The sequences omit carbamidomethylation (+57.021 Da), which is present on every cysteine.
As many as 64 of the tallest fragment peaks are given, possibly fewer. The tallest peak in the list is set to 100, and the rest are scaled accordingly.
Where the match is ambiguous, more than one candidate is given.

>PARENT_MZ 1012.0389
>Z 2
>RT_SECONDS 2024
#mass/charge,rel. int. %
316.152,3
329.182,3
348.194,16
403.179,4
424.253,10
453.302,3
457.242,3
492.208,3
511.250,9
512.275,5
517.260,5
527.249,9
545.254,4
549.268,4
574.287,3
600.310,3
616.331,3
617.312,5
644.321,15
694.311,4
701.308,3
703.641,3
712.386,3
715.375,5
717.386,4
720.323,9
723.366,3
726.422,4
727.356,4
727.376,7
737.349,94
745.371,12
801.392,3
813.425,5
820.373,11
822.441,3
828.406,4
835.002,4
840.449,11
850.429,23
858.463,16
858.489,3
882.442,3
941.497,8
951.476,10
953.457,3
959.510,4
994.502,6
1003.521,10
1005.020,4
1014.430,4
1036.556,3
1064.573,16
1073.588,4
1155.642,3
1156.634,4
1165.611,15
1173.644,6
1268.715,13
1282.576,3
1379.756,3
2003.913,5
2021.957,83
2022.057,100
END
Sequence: LQSSEVTLTLTIPEYSNK 99%
Mods: none; Formula: C89H147N21O32; Calculated monoisotopic mass: 2022.0521 Da; Cleavages seen: 11 of 17; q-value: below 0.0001; Observed mass: 2022.063 Da; Order not fixed by the main ion series: L1-S3, S4-E5, P13-E14, S16-K18
Peak annotations:
- y3, 348.194
- y4, 511.250
- y6, 737.349
- y7, 850.429
- y8, 951.476
- y9, 1064.573
- y10, 1165.611
- y12, 1379.756
- b3, 329.182
- b5, 545.254
- b6, 644.321
- b7, 745.371
- b8, 858.463
- b9, 959.510
- b11, 1173.644
- y6-NH3, 720.323
- y16-H2O^2+, 882.442
- b5-H2O, 527.249
- b7-H2O, 727.356
- b8-H2O, 840.449
- b9-H2O, 941.497
- b11-H2O, 1155.642
- b12-H2O, 1268.715
- a5, 517.260
- a6, 616.331
- p-NH3^2+, 1003.521
- internal SEV, 316.152

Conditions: Species sampled: Mus musculus. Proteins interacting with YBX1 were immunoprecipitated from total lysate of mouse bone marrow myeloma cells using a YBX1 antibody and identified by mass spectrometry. Sample details: material: bone marrow myeloma cells; treatment: immunoprecipitation with anti-YBX1 antibody; extract: YBX1 immunoprecipitate, in-gel trypsin digest. Digested with trypsin. MS instrument: Q Exactive HF | fragmentation: CID.